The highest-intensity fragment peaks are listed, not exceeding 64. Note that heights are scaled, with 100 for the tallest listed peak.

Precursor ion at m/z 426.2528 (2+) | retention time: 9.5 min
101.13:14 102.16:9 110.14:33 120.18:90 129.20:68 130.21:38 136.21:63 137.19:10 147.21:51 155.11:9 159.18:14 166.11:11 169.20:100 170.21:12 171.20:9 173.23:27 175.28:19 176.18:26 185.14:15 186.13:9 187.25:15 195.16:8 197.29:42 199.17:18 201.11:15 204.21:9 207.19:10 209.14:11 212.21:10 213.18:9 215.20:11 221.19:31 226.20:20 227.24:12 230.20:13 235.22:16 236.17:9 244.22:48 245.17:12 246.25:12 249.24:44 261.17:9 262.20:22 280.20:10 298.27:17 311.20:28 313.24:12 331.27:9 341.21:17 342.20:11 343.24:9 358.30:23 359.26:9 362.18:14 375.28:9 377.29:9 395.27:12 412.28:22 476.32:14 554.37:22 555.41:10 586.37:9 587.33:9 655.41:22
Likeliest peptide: PVTPVNPK
Probability correct: 0.99
Next best: none
Modifications: none
Theoretical neutral mass: 850.4913 Da
Matched intensity: 35%
Bonds covered: 6 of 7
Neutral mass: 850.491 Da
Order taken from the database: P1-V2
Annotation: a(2) 169.20, y(1)-H2O 129.20, y(1) 147.21, y(2) 244.22, b(2) 197.29, y(3) 358.30, y(6) 655.41, y(5) 554.37, y(2)-H2O 226.20, b(3) 298.27, b(5)-H2O 476.32, b(4) 395.27, b(3)-H2O 280.20, y(5) isotope 555.41, b(4)-H2O 377.29

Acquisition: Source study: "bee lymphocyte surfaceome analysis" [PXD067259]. The sample material stems from Apis mellifera. Experimental condition: material: hemocytes; extract: cell-surface tryptic shaving peptides. Proteolysis was carried out with trypsin. Spectra from Orbitrap Exploris 240, fragmentation method HCD. MS2 resolution: low (0.5 m/z tolerance).